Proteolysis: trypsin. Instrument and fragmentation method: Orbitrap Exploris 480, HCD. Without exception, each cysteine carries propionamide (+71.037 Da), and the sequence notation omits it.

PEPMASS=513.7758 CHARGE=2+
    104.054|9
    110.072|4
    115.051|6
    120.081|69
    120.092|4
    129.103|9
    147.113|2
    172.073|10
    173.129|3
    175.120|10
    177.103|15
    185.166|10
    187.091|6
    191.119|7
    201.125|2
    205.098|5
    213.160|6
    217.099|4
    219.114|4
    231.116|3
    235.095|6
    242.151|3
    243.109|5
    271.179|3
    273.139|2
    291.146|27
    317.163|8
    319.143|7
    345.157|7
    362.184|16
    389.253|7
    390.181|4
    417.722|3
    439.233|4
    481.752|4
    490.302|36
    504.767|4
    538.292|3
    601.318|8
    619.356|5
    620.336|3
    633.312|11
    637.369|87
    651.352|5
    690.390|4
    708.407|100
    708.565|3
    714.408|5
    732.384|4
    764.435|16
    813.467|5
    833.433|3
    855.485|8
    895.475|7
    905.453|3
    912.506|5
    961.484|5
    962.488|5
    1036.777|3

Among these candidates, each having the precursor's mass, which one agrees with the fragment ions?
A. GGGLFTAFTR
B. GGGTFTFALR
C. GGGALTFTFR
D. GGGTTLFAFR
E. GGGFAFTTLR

Option: E; peptide: GGGFAFTTLR.

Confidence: firm, 99%
What each peak is: b2+ at 115.05; imm. F at 120.08; b3+ at 172.07; y1+ at 175.12; int(GF-CO) at 177.10; int(FA-CO) at 191.12; int(GF) at 205.10; int(FA) at 219.11; y2-NH3+ at 271.18; a4+ at 291.15; b4+ at 319.14; a5+ at 362.18; y3+ at 389.25; b5+ at 390.18; y4+ at 490.30; prec-H2O++ at 504.77; y5-H2O+ at 619.36; y5-NH3+ at 620.34; y5+ at 637.37; y6-H2O+ at 690.39; y6+ at 708.41; y7+ at 855.49; y8-NH3+ at 895.48; y8+ at 912.51